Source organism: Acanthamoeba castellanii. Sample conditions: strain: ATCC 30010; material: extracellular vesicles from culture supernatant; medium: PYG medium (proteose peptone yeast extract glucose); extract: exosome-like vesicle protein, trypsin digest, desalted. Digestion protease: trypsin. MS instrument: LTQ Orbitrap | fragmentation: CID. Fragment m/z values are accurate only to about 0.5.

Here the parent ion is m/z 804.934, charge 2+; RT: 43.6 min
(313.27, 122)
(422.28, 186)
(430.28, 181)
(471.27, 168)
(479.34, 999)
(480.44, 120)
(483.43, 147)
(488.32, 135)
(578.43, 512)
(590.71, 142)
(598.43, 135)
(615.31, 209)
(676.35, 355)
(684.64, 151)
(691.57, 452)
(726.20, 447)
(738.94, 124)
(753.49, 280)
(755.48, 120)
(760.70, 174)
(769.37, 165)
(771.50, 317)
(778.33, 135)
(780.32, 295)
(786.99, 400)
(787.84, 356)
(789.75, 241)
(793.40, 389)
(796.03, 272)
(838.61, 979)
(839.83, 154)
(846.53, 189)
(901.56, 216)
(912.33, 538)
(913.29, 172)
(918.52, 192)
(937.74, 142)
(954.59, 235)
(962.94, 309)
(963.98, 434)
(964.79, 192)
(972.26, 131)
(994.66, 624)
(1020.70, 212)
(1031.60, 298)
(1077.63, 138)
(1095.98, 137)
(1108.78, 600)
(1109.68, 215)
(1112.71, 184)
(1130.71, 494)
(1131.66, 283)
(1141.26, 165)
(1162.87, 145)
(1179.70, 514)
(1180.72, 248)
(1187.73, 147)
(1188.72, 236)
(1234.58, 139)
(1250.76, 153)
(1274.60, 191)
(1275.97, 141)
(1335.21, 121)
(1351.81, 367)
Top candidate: SAVTAANGVFLVGSSTK
Estimated confidence: 0.99
Modifications: none | Elemental formula: C70H117N19O24 | Monoisotopic mass: 1607.8519 Da | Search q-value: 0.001 | Residues whose order the peaks leave open: S1-A2, S14-K17
Peak identities: 422.28 (y4); 479.34 (y5); 578.43 (y6); 691.57 (y7); 838.61 (y8); 937.74 (y9); 994.66 (y10); 1108.78 (y11); 1179.70 (y12); 590.71 (y12++); 1250.76 (y13); 1351.81 (y14); 676.35 (y14++); 726.20 (y15++); 430.28 (b5); 615.31 (b7); 771.50 (b9); 918.52 (b10); 1031.60 (b11); 1130.71 (b12); 1187.73 (b13); 483.43 (b6-H2O); 598.43 (b7-NH3); 753.49 (b9-H2O); 901.56 (b10-NH3); 1112.71 (b12-H2O); 796.03 (p-H2O++); 480.44 (y5 M+1); 1109.68 (y11 M+1); 1131.66 (b12 M+1); 1180.72 (y12 M+1)